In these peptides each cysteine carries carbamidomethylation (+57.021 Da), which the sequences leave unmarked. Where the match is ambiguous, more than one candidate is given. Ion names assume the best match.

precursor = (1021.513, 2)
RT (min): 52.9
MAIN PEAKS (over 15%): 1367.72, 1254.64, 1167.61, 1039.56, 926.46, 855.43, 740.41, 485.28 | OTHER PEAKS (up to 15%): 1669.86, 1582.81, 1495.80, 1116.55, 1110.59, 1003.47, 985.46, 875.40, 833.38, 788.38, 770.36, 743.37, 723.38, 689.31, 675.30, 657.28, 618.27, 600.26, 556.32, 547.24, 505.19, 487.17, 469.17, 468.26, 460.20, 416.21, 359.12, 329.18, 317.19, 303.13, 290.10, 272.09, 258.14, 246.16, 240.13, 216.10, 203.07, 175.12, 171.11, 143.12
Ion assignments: 175.12 -> y1, 246.16 -> y2, 317.19 -> y3, 485.28 -> y5, 556.32 -> y6, 740.41 -> y8, 855.43 -> y9, 926.46 -> y10, 1039.56 -> y11, 1110.59 -> y12, 1167.61 -> y13, 1254.64 -> y14, 1367.72 -> y15, 1495.80 -> y16, 1582.81 -> y17, 1669.86 -> y18, 171.11 -> b2, 258.14 -> b3, 460.20 -> b5, 547.24 -> b6, 675.30 -> b7, 788.38 -> b8, 875.40 -> b9, 1003.47 -> b11, 1116.55 -> b12, 468.26 -> y5-NH3, 723.38 -> y8-NH3, 240.13 -> b3-H2O, 657.28 -> b7-H2O, 770.36 -> b8-H2O, 985.46 -> b11-H2O, 143.12 -> a2, 203.07 -> internal-SD, 216.10 -> internal-SQ, 272.09 -> internal-SDS-H2O, 290.10 -> internal-SDS, 303.13 -> internal-SSQ, 329.18 -> internal-SQL, 416.21 -> internal-SSQL
Candidates, best first: {"AVSDSSQLSGALADPSAPAAAR": "almost certain"}
Modified residues: none
Molecular formula: C84H140N26O33
Monoisotopic mass: 2041.0076 Da
Matched intensity: 96%
Bond coverage: 18 of 21

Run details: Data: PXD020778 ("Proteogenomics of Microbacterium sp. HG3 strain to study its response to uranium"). The sample was taken from Microbacterium sp. Digestion: trypsin. Instrument used: Q Exactive HF.